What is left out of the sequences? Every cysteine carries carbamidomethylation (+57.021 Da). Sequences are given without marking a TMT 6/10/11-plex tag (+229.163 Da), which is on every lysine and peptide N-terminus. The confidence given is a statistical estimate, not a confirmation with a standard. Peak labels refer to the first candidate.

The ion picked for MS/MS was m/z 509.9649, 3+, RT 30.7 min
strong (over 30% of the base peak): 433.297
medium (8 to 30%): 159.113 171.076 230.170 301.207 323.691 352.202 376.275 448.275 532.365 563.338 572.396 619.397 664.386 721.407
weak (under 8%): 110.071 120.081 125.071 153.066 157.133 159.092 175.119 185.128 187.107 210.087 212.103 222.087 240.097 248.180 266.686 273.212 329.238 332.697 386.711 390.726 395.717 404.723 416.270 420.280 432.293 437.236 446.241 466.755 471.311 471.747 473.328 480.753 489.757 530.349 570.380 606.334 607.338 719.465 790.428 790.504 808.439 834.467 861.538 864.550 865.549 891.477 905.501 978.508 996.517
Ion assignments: imm. F = 120.081; SV-CO internal = 159.113; SV internal = 187.107; whole tag = 230.170; y3 2+ = 266.686; b1 = 329.238; y1 = 376.275; b2 = 416.270; y2 = 433.297; y3 = 532.365; b3 = 563.338; y4 = 619.397; b4 = 664.386; b5 = 721.407; b6-H2O = 790.428; b6 = 808.439; b7-H2O = 891.477; b8-H2O = 978.508; b8 = 996.517
Interpretation: VSFTGSTSVGK
Certainty: 99%
Other candidates: none
Modified residues: only the fixed ones
Formula: C62[13C]8H116N14[15N]2O21
Intensity explained: 58%
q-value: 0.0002
Neutral mass: 1526.873 Da

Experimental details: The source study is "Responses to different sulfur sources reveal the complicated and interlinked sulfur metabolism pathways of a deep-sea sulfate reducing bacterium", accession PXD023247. The biological material was derived from Oceanidesulfovibrio marinus. Recorded for this sample: run type: fraction series; strain: CS1; material: cells. Proteins were cut into peptides with trypsin. Spectra from Q Exactive Plus, fragmentation method HCD.